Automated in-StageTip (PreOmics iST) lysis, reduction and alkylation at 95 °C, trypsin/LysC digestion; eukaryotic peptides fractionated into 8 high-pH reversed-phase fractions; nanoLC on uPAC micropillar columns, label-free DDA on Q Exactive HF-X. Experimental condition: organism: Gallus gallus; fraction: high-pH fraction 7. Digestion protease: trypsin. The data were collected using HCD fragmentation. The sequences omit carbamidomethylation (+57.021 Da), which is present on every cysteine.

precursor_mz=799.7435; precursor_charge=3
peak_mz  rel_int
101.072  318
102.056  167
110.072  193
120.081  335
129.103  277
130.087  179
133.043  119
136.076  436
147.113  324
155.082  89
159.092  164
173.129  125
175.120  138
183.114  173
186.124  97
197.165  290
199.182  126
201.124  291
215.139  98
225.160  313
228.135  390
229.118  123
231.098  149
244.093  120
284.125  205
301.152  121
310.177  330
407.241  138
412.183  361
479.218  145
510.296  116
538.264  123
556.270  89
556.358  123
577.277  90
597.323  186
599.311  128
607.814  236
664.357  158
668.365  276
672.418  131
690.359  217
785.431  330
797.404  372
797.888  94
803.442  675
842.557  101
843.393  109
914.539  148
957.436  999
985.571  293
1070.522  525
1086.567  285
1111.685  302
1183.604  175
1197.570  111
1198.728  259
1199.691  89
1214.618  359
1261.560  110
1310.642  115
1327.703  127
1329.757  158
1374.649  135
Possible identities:
#1 EVNPHLLPGEQLLCEASTVYK | 99%
Elemental formula: C106H169N27O34S | Theoretical neutral mass: 2396.2046 Da | Cleavages seen: 14 of 20 | Taxon: Gallus gallus | Precursor neutral mass: 2396.209 Da
Identified fragments:
Q immonium 101.072
a1 102.056
H immonium 110.072
y1-H2O 129.103
y1-NH3 130.087
C(cam) immonium 133.043
Y immonium 136.076
y1 147.113
internal PG 155.082
a2 201.124
b2 229.118
internal PGE 284.125
y2 310.177
internal PGEQ 412.183
y8 2+ 479.218
y4 510.296
b5 577.277
y5 597.323
b11 2+ 607.814
b12 2+ 664.357
y6 668.365
b6 690.359
b7-H2O 785.431
y7 797.404
y14 2+ 797.888
b7 803.442
y8 957.436
y9 1070.522
b10 1086.567
y10 1183.604
b11 1214.618
b12 1327.703